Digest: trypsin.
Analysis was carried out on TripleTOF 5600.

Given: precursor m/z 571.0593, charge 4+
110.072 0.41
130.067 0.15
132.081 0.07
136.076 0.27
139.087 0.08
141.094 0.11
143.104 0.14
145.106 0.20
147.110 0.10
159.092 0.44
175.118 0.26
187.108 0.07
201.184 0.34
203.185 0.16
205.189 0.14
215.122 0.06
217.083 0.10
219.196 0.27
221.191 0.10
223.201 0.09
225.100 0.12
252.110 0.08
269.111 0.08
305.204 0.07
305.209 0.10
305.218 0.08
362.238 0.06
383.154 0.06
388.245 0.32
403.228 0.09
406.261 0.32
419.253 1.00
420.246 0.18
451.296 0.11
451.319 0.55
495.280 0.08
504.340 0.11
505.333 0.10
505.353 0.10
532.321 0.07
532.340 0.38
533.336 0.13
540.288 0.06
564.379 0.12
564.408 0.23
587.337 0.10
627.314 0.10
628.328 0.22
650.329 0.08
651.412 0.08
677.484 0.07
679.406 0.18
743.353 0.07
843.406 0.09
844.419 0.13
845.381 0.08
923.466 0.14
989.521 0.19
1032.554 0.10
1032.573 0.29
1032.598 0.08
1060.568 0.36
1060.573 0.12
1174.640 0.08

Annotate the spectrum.
451.319	y1
564.408	y2
677.484	y3
406.261	b1
505.333	b2
679.406	b4
923.466	b6
110.072	Imm-H

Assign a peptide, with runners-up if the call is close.
#1 [iTRAQ8plex]-TVSSEDVAEMHNILK[iTRAQ8plex], 99%

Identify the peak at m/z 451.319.
Ion: y1. m/z: 451.319. Corresponds to the last residue (K), charge 1+.

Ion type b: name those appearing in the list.
b1, b2, b4 and b6.

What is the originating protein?
PIPK domain-containing protein (PIP4K2B, A0ABI8AED8), residues 151 to 165.

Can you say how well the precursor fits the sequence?
The deviation from the calculated m/z of 571.0634 is -7.2 ppm.